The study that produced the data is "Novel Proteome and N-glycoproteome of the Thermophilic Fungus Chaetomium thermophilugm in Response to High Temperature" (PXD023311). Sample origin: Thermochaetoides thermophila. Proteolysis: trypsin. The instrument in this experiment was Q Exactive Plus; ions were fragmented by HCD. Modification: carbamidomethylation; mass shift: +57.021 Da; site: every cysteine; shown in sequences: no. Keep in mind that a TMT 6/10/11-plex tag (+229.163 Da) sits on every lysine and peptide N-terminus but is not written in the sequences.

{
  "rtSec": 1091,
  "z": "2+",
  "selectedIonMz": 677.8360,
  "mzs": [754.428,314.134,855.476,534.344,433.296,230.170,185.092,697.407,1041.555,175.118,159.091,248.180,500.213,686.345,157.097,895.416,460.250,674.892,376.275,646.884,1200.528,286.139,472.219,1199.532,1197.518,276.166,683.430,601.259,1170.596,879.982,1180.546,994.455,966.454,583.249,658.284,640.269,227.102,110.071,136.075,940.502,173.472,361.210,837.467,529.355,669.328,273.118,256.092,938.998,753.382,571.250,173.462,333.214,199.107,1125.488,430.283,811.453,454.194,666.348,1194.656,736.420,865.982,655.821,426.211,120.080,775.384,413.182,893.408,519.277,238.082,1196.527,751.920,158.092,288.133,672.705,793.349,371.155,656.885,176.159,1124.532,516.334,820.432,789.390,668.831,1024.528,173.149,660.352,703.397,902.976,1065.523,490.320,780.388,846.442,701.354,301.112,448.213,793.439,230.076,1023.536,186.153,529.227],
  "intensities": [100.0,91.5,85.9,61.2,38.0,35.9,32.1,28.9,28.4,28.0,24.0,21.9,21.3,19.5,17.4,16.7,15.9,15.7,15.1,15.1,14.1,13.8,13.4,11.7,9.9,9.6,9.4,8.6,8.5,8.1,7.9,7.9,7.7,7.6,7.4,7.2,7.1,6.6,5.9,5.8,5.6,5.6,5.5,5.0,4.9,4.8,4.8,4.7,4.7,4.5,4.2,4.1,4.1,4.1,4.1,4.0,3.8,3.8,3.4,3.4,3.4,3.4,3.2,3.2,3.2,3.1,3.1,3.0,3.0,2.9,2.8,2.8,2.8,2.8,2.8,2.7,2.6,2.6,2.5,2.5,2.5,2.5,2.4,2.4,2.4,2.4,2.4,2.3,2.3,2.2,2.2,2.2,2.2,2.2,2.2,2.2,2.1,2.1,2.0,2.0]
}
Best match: MTGFNDAVDR (prob. 90%)
Precursor error: +1.8 ppm
Protein match: Replication protein A subunit (CTHT_0051760, G0SDH1)
Location: 235-244
Protein's organism: Chaetomium thermophilum
Neutral mass: 1353.657 Da
Order taken from the database: none
Fragment annotation: 175.118 (y1+), 460.250 (y4+), 893.408 (y8+), 994.455 (y9+), 361.210 (b1+), 519.277 (b3+), 666.348 (b4+), 780.388 (b5+), 895.416 (b6+), 966.454 (b7+), 1065.523 (b8+), 1180.546 (b9+), 158.092 (y1-NH3+), 273.118 (y2-NH3+), 333.214 (a1+), 668.831 (p-H2O++), 120.080 (imm. F), 230.170 (tag ion)